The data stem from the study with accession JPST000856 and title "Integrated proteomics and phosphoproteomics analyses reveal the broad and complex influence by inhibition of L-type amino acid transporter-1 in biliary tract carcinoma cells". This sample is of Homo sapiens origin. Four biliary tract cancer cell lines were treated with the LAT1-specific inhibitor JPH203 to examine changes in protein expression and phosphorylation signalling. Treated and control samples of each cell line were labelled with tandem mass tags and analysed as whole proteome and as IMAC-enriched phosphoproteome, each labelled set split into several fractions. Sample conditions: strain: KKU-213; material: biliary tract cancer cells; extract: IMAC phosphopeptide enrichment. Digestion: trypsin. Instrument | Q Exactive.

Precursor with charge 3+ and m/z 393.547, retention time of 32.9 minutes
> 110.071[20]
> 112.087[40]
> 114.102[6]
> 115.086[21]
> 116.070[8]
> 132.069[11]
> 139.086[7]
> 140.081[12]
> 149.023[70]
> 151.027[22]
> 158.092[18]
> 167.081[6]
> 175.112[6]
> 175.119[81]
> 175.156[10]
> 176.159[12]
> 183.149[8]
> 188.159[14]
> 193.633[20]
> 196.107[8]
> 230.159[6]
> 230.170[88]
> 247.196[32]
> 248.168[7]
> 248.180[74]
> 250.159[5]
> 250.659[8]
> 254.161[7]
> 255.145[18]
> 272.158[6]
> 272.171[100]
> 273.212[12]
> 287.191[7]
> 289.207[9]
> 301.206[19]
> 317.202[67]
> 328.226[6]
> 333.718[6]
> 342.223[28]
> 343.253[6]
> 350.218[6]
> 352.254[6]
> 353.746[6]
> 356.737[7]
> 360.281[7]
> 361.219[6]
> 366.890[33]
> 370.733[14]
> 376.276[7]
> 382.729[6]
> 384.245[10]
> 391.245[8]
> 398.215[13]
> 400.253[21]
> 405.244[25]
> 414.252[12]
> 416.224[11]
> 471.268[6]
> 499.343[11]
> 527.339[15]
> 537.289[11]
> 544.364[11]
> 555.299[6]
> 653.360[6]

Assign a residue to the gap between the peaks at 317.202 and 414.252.
The peaks are 97.050 apart, matching proline (P) with residue mass 97.053.

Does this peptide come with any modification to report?
Yes, it bears a TMT 6/10/11-plex tag on the N-terminus and phosphorylation on S6.

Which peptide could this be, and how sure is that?
(tmt)-SPIRGS(ph)PR
How sure: 99%

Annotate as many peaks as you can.
112.087: R-NH3 immonium | 158.092: y1-NH3 | 175.119: y1 | 230.170: tag ion | 254.161: y2-H2O | 255.145: y2-NH3 | 272.171: y2 | 289.207: a1 | 317.202: b1 | 342.223: b4++ | 370.733: b5++ | 382.729: y7-H3PO4++ | 398.215: y4-H3PO4 | 405.244: b6-H3PO4++ | 414.252: b2 | 499.343: a3 | 527.339: b3